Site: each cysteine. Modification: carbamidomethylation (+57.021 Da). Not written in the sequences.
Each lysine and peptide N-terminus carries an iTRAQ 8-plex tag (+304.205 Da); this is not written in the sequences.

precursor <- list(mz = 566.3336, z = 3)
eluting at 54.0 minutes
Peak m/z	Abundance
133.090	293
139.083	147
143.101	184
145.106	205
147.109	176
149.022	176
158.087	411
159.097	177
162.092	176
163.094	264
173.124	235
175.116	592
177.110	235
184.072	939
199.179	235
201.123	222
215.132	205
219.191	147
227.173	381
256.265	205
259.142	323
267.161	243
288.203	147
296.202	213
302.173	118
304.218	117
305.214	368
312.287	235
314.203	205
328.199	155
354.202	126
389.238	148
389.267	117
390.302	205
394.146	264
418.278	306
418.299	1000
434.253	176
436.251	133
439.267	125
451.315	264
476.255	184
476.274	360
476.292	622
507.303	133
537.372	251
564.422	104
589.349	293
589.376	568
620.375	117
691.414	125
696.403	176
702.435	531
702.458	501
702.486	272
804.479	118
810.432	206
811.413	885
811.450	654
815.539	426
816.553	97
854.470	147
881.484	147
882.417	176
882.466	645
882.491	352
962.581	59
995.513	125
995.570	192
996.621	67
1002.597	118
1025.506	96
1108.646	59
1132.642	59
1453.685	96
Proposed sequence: IFMDAILLSLTR (firm, 99%)
PTMs: only the fixed ones
Theoretical neutral mass: 1695.9900 Da
Precursor error: -6.5 ppm
Protein's organism: Felis catus
Identified fragments:
- 418.299: b1
- 811.450: b4
- 882.466: b5
- 476.292: y4
- 175.116: y1
- 589.376: y5
- 702.458: y6
- 815.539: y7
- 305.214: whole tag
- 259.142: y2-NH3
- 394.146: internal FMD
- 537.372: a2
- 390.302: a1
- 995.570: b6
- 696.403: b3
- 302.173: internal SLT
- 1132.642: y10
- 1108.646: b7

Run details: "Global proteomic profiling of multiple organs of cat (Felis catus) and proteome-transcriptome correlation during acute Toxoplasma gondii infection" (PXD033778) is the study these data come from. The sample is from Felis catus. Conditions of this sample: time: 7 days post-infection. For digestion, trypsin was used. Instrument used: TripleTOF 5600.